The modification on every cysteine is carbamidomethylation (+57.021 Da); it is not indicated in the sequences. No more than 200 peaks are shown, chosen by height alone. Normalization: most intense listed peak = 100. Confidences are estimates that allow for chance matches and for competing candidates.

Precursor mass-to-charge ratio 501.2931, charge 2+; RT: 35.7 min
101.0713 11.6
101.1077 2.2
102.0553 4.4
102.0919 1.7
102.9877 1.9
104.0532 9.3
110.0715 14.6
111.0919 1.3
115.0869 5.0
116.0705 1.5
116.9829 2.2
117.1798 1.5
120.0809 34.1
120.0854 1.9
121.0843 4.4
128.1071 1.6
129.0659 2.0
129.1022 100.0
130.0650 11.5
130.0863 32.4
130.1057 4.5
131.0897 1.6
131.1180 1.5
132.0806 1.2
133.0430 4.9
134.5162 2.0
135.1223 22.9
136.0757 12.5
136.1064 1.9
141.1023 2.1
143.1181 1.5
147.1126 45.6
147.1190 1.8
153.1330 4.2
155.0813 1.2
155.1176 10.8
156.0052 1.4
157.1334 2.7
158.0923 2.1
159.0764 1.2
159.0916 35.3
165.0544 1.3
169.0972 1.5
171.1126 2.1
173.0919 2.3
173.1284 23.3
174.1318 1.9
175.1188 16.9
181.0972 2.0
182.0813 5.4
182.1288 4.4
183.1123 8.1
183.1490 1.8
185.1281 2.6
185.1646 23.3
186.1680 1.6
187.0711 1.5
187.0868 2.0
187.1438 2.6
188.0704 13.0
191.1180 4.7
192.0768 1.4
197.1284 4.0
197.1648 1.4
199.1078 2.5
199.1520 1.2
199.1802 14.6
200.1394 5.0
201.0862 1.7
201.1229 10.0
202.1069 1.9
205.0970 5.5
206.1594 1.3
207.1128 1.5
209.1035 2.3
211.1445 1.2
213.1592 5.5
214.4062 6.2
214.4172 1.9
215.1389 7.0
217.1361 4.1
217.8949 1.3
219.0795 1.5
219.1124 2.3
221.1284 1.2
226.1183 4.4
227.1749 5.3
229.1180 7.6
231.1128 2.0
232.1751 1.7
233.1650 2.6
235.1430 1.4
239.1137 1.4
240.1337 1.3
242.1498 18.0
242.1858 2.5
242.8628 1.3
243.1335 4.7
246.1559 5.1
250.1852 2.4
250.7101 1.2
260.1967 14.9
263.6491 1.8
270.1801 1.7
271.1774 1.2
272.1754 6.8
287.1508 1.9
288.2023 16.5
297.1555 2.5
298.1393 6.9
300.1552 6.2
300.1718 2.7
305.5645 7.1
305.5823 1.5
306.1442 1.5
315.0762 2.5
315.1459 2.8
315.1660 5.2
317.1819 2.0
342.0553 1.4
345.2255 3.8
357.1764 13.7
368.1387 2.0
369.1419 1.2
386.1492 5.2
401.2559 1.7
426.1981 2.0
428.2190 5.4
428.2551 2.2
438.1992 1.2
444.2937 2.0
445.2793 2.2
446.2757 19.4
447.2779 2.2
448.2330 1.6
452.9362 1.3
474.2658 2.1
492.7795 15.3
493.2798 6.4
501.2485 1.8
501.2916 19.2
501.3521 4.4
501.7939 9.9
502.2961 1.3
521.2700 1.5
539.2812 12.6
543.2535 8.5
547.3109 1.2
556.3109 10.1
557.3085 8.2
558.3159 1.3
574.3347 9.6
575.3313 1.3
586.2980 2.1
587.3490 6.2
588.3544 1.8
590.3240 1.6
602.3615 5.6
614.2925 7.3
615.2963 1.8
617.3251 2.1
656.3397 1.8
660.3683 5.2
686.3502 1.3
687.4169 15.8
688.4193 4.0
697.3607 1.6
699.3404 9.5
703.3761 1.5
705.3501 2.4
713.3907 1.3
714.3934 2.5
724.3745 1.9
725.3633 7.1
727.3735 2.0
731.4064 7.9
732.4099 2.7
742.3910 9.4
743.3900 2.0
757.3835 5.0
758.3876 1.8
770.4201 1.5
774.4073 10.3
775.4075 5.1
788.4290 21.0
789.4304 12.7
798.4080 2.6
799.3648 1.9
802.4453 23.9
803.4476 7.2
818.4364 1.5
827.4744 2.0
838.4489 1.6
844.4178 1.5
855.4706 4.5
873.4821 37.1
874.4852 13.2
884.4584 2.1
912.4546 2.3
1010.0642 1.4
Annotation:
| m/z | ion |
|---|---|
| 129.1022 | y(1)-18 |
| 147.1126 | y(1) |
| 873.4821 | y(7) |
| 159.0916 | W immonium |
| 130.0863 | y(1)-17 |
| 802.4453 | y(6) |
| 446.2757 | y(3) |
| 501.2916 | p(2+) |
| 687.4169 | y(5) |
| 492.7795 | p-17(2+) |
| 260.1967 | y(2) |
| 357.1764 | int DLQ |
| 874.4852 | y(7) isotope |
| 539.2812 | b(5)-17 |
| 101.0713 | Q immonium |
| 556.3109 | b(5) |
| 501.7939 | p(2+) isotope |
| 574.3347 | y(4) |
| 742.3910 | b(6) |
| 543.2535 | int DLQW |
| 183.1123 | b(2)-17 |
| 803.4476 | y(6) isotope |
| 725.3633 | b(6)-17 |
| 298.1393 | b(3)-17 |
| 493.2798 | p-17(2+) isotope |
| 300.1552 | int ADL |
| 315.1660 | b(3) |
| 200.1394 | b(2) |
| 855.4706 | b(7) |
| 130.1057 | y(1)-18 isotope |
| 182.1288 | b(2)-18 |
| 688.4193 | y(5) isotope |
| 714.3934 | a(6) |
| 297.1555 | b(3)-18 |
| 242.1858 | y(2)-18 |
| 101.1077 | a(1) |
| 447.2779 | y(3) isotope |
| 743.3900 | b(6) isotope |
| 827.4744 | a(7) |
| 724.3745 | b(6)-18 |
| 131.0897 | y(1)-17 isotope |
| 838.4489 | b(7)-17 |
| 502.2961 | p(2+) 2nd isotope |
What it could be:
  KADLQWLK (prob. 99%)
Calculated mass: 1000.5706 Da | Precursor error: +1.1 ppm | Intensity explained: 45% | Bonds covered: 7 of 7 | Protein match: Nebulin (Neb, A0A571BF58) | Protein positions: 2651-2658 | Organism: Mus musculus | Residues whose order the peaks leave open: none

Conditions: Sample organism: Mus musculus. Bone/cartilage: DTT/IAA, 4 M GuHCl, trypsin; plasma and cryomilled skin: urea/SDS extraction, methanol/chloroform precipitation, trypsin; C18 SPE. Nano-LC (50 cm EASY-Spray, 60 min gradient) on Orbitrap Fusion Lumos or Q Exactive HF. Conditions of this sample: treatment: pulsed SILAC heavy lysine diet. Protease: trypsin. MS2 fragmentation method: HCD.